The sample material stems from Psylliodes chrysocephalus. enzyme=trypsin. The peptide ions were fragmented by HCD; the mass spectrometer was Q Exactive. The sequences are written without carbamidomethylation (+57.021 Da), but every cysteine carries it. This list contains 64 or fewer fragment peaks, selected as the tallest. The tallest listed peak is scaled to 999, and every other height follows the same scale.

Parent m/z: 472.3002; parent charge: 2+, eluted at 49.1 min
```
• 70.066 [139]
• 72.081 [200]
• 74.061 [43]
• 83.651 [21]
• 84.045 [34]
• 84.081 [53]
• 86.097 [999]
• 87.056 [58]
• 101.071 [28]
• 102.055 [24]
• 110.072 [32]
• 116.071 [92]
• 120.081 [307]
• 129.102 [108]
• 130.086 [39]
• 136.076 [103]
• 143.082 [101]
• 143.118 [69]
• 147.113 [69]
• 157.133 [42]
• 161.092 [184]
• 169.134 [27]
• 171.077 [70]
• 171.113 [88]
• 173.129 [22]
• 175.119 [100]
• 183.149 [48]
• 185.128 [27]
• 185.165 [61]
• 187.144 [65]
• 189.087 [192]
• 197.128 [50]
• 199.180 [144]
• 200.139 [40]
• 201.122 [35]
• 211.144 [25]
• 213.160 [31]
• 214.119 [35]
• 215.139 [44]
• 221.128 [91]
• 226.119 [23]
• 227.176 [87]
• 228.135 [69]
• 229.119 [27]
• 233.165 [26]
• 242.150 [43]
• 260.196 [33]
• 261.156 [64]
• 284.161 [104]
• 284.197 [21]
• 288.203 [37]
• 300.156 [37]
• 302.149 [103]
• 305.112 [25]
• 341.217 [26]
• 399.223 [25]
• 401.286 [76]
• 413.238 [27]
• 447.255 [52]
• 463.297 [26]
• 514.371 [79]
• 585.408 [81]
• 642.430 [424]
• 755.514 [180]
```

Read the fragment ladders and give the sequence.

Converting the precursor at m/z 472.3002 (2+) to neutral mass gives 942.586 Da.

y series from the C-terminal end, starting value H2O + H+ (19.018):
y1 175.119: +156.101 = R
y2 288.203: +113.084 = L/I
y3 401.286: +113.083 = L/I
y4 514.371: +113.085 = L/I
y5 585.408: +71.037 = A
y6 642.430: +57.022 = G
y7 755.514: +113.084 = L/I
How far from the last y ion to MH+? 188.08 = a gap consistent with G + M, or S + T

What the steps support is (188.08 Da)LGALLLR; they leave the rest open. Any L could be I.

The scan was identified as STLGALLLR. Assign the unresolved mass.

The gap of 188.08 is ST, calculated 188.080.
The whole peptide comes to 942.586 Da, against 942.586 measured.

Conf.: 0.99
Fragment annotation: 175.12 [y1+]; 288.20 [y2+]; 401.29 [y3+]; 514.37 [y4+]; 585.41 [y5+]; 642.43 [y6+]; 755.51 [y7+]; 189.09 [b2+]; 171.08 [b2-H2O+]; 284.16 [b3-H2O+]; 161.09 [a2+]; 463.30 [precursor-H2O++]; 143.12 [internal-LG-CO]; 157.13 [internal-AL-CO]; 171.11 [internal-LG]; 185.13 [internal-AL]; 187.14 [internal-TL-CO]; 197.13 [internal-TL-H2O]; 199.18 [internal-LL-CO]; 215.14 [internal-TL]; 227.18 [internal-LL]; 242.15 [internal-LGA]; 74.06 [imm. T]; 86.10 [imm. L/I]